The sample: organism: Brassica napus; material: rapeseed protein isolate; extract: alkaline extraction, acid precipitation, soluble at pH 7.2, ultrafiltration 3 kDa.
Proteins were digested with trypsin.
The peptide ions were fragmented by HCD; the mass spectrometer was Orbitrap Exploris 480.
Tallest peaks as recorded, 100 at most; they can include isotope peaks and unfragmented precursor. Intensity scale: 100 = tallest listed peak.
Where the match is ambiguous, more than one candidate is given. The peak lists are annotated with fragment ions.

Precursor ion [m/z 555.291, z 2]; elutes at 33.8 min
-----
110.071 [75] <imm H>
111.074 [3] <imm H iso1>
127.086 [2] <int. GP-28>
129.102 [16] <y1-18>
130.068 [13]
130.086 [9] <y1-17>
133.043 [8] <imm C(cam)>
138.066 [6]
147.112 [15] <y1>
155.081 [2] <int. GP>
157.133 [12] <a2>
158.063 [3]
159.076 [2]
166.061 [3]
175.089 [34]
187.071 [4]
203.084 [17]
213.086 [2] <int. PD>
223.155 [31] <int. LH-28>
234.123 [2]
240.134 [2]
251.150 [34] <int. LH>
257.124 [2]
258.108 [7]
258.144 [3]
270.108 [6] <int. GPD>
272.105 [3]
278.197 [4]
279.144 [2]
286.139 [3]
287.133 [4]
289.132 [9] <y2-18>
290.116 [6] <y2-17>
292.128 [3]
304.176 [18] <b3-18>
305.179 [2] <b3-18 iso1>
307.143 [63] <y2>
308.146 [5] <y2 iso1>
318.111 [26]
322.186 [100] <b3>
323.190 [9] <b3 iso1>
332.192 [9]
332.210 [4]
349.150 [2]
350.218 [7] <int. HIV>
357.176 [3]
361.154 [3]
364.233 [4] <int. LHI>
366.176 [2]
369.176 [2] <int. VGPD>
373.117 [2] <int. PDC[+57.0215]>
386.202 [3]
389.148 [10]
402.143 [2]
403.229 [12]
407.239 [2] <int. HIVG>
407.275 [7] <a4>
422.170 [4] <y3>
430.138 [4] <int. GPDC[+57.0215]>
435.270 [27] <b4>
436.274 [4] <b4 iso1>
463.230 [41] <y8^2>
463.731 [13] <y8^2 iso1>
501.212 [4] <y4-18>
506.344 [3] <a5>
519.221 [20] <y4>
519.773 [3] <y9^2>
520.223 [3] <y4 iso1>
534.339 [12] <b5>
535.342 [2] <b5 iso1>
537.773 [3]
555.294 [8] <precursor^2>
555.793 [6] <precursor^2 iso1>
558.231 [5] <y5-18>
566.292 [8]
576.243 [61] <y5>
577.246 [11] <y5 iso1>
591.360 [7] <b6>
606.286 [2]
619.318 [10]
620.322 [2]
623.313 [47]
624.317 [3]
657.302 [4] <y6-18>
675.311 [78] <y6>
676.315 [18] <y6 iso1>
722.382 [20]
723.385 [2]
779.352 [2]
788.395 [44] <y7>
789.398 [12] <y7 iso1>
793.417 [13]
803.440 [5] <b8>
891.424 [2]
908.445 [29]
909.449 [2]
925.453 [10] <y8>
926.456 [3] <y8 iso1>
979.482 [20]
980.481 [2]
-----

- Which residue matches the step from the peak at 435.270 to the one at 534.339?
  Subtraction gives 99.069, which matches the residue mass of valine (V) (99.068).

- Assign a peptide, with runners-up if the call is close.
  ALHIVGPDC[+57.0215]K
Probability correct: 99%
Other contenders: none
Likely also present: MADAVGYAGQK (2+, m/z 555.76): 203.08 = b2 | 318.11 = b3 | 332.19 = y3 | 389.15 = b4 | 403.23 = y4 | 566.29 = y5 | 623.31 = y6 | 722.38 = y7 | 793.42 = y8 | 908.45 = y9 | 979.48 = y10